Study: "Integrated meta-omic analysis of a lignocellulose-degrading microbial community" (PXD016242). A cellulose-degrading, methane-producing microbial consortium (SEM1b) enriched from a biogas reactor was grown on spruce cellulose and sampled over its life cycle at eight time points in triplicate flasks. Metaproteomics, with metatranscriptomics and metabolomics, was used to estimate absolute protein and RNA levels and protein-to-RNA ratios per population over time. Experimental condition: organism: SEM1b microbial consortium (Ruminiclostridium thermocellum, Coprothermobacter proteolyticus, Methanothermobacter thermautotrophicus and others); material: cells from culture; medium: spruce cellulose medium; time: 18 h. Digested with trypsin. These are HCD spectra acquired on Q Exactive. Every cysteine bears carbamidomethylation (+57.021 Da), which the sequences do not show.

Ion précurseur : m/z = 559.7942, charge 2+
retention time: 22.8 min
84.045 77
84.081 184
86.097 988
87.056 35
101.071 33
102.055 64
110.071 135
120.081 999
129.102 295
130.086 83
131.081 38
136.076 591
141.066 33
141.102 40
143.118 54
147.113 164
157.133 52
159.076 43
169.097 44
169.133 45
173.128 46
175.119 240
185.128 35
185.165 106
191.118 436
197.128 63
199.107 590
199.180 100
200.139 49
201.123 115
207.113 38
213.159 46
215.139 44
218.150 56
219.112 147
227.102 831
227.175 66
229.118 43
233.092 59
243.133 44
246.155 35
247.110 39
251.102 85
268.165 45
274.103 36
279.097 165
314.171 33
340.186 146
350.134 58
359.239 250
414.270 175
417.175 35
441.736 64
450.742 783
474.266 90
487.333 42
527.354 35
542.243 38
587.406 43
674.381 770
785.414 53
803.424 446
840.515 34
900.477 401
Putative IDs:
* FAPELSDLAR	0.99
Theoretical neutral mass: 1117.5768 Da; Precursor mass error: -2.6 ppm; Protein's organism: Coprothermobacter proteolyticus; Order not fixed by the main ion series: F1-A2, L5-S6
Fragment matches:
- imm(F), 120.08
- imm(L/I), 86.10
- internal PE, 227.10
- y8²⁺, 450.74
- y6, 674.38
- internal PE-CO, 199.11
- y7, 803.42
- a2, 191.12
- y8, 900.48
- y3, 359.24
- y1, 175.12
- b2, 219.11
- internal PEL, 340.19
- internal LS, 201.12
- y4, 474.27
- imm(E-H2O), 84.05
- imm(E), 102.06
- y8-H2O²⁺, 441.74
- y7-H2O, 785.41
- internal LA-CO, 157.13
- internal LS-CO, 173.13
- internal EL-CO, 215.14
- internal AP, 169.10
- internal EL, 243.13
- internal DL, 229.12
- internal AP-CO, 141.10
- internal PELSD, 542.24
- internal LA, 185.13
- y2, 246.16